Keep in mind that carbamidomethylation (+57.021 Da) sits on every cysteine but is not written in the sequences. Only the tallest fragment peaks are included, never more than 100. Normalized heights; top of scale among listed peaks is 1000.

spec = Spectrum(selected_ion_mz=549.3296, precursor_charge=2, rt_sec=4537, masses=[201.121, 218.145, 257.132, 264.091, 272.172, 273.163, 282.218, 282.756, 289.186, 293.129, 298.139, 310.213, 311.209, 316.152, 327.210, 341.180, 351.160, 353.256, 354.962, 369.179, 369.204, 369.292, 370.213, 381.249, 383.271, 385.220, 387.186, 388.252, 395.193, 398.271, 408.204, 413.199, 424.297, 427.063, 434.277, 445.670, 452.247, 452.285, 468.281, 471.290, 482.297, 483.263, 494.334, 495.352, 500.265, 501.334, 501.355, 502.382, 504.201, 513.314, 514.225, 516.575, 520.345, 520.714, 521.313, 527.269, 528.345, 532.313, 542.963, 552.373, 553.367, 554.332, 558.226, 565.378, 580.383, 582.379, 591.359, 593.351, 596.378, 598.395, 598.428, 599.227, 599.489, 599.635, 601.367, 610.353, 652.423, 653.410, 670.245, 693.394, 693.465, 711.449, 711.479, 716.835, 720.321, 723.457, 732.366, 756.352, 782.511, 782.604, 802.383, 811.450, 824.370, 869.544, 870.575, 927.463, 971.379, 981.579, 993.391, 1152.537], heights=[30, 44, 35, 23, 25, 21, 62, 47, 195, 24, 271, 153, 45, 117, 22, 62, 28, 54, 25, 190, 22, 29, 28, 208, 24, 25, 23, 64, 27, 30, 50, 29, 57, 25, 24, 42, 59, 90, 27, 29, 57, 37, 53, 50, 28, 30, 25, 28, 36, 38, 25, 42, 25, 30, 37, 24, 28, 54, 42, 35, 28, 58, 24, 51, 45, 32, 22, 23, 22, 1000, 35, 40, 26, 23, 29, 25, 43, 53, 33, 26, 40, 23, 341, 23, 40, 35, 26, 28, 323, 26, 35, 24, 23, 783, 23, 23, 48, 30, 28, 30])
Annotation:
ion	m/z
y3 +AAK	289.19
y4 +V	388.25
y5 +I	501.33
y6 +P	598.40
y7 +L	711.48
y8 +A	782.51
y9 +S	869.54
b3 +DLS	316.15
b4 +A	387.19
b5 +L	500.27
b3-H2O	298.14
b4-H2O	369.18
a2	201.12
int(PIV)	310.21
int(PIVA)	381.25
int(PIVAA)	452.29
ID: DLSALPIVAAK - 0.99
Modifications: none
Calculated monoisotopic mass: 1096.6492 Da
Intensity explained: 57%
Backbone bonds with an ion: 7 of 10
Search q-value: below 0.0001
Organism: Schizosaccharomyces pombe
Order not shown by the fragments: D1-L2, A9-K11

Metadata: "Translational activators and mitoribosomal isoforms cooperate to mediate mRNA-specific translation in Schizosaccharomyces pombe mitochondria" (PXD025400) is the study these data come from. Sample from Schizosaccharomyces pombe 927. Enzyme: trypsin. The mass spectrometer was timsTOF Pro.